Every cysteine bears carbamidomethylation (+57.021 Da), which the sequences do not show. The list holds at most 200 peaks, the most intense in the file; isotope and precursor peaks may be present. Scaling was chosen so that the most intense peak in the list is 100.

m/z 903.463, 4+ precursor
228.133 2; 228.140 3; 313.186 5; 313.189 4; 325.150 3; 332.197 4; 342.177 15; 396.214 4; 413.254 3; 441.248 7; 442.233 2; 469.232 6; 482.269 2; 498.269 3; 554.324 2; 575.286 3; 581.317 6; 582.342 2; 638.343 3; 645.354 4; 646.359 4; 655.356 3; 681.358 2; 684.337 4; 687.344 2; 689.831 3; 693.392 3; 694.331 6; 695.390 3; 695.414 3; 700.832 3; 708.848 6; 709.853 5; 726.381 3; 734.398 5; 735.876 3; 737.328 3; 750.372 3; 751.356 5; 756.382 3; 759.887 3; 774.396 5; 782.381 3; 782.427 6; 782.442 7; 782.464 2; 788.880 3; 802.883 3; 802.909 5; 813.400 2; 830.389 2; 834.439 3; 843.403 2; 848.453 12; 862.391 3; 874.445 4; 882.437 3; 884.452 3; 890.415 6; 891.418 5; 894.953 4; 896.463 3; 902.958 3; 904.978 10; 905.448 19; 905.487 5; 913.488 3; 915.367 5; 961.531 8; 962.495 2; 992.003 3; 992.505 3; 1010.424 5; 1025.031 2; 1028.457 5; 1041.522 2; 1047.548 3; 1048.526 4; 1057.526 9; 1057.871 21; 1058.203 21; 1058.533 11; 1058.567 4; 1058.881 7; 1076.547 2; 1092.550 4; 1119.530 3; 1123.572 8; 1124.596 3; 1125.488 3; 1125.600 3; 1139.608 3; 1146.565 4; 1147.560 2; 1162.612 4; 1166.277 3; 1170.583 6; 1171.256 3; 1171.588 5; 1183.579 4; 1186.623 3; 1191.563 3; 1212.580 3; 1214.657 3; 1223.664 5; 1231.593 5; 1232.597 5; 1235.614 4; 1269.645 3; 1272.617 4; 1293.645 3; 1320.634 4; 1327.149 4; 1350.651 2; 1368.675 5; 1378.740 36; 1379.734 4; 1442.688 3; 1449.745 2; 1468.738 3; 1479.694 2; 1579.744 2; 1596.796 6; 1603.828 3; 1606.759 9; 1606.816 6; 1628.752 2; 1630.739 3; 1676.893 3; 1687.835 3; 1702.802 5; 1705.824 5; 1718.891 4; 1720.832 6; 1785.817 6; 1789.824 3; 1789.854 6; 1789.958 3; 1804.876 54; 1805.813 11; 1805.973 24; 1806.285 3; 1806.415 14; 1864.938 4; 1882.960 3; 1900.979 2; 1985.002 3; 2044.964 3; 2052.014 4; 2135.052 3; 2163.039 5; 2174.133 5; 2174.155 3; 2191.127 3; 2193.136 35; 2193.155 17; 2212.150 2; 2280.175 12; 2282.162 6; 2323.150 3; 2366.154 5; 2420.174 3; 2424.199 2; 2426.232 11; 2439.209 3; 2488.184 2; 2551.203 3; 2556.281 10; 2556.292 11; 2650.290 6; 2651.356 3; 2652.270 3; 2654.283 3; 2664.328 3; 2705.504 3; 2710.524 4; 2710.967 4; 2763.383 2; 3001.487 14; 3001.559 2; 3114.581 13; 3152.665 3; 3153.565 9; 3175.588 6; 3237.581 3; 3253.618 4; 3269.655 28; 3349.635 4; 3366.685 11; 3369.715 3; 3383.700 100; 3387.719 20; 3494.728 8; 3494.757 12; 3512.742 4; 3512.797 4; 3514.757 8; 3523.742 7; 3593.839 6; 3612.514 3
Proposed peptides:
* VQNVGIDSNKEFSPITYIHNMYVLNSSGDKIK: highly likely, 90%
Mods: none
Matched intensity: 27%
Bond coverage: 16 of 31
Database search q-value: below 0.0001
Protein match: Uncharacterized protein (D1632_08510, A0A3M7LBS2)
Position in protein: 47-78
Species: Chryseobacterium nematophagum
Ions assigned:
228.133  b2
325.150  b3-NH3
342.177  b3
413.254  a4
441.248  b4
498.269  b5
726.381  b7
734.398  y7
848.453  y8
961.531  y9
962.495  y25^3
992.003  y17^2
992.505  y17^2+i
1057.526  y28^3
1171.256  y31^3
1171.588  y31^3+i
1223.664  y11
1269.645  y22-H2O^2
1468.738  y13
1718.891  y15
1864.938  y16-NH3
2193.136  y19
2280.175  y20
2556.281  y22
2650.290  b23
2763.383  b24
3153.565  y28-NH3
3269.655  y29
3366.685  y30-NH3
3383.700  y30
3494.728  y31-NH3

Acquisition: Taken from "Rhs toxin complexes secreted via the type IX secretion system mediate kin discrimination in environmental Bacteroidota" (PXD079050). Sample origin: Chryseobacterium nematophagum. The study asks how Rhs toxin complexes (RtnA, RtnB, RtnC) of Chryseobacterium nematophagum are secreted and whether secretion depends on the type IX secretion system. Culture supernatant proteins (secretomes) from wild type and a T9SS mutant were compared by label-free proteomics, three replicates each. Experimental condition: material: culture supernatant (secreted proteins); time: overnight culture; extract: TCA precipitation. Digested with trypsin. Data acquired on timsTOF HT.